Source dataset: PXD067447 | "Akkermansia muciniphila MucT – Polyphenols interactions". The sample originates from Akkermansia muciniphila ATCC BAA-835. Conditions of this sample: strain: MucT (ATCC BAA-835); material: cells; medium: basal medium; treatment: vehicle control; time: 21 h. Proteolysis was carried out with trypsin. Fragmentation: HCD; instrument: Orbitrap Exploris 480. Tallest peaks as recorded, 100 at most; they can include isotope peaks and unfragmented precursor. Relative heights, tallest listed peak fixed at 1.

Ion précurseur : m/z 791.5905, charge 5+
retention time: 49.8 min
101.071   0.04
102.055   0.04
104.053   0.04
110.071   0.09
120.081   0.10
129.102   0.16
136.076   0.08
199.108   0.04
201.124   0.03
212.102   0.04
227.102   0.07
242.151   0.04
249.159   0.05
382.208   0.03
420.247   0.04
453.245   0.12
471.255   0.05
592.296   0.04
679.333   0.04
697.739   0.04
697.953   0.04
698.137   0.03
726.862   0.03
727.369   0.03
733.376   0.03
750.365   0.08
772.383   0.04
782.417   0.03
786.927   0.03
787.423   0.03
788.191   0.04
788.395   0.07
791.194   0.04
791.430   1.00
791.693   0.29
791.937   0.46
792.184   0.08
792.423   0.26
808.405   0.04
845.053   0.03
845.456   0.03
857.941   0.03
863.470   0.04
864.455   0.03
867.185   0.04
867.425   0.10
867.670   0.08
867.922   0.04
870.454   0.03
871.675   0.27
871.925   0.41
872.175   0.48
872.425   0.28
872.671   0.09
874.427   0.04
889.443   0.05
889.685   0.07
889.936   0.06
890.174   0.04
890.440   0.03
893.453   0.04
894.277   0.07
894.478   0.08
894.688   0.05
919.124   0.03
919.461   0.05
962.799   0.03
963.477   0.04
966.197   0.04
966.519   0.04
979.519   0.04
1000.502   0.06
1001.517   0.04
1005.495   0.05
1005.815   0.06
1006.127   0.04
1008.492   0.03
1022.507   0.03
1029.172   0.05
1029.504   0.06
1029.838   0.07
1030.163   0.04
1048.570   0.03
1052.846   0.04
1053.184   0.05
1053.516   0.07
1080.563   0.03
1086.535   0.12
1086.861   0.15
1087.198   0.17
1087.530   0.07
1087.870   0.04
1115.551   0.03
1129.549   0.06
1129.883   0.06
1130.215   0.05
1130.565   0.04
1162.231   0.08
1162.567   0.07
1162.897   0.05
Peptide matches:
1) GALGTAPETAAQMAARLDADQEAVYHCLVHIASGDSSVK (high)
Formula: C167H269N49O58S2
Theoretical neutral mass: 3952.9047 Da
Mass error: +2.9 ppm
Share of listed intensity explained: 31%
Bond coverage: 18 of 38
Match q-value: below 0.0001
From protein: Glucose-6-phosphate isomerase (pgi, B2UNS2)
Residues: 462-500
Observed mass: 3952.916 Da
Fragment assignments:
420.247 → y4
592.296 → y6
679.333 → y7
750.365 → y8
1000.502 → y10
726.862 → y14^2
808.405 → y15^2
857.941 → y16^2
893.453 → y17^2
919.124 → y26^3
962.799 → y27^3
1005.495 → y28^3
1029.172 → y29^3
1052.846 → y30^3
1086.535 → y31^3
1129.549 → y32^3
242.151 → b3
471.255 → b6
129.102 → y1-H2O
845.456 → y9-H2O
382.208 → b5-H2O
453.245 → b6-H2O
889.936 → b19-H2O^2
101.071 → a2
788.191 → precursor-NH3^5
102.055 → imm. E
104.053 → imm. M
110.071 → imm. H
136.076 → imm. Y
727.369 → y14^2 M+1
788.395 → precursor-NH3^5 M+1
890.440 → b19-H2O^2 M+1
919.461 → y26^3 M+1
1029.504 → y29^3 M+1
1029.838 → y29^3 M+2
1030.163 → y29^3 M+3
1053.184 → y30^3 M+1
1053.516 → y30^3 M+2
1086.861 → y31^3 M+1
1087.198 → y31^3 M+2
1087.530 → y31^3 M+3
1129.883 → y32^3 M+1
1130.215 → y32^3 M+2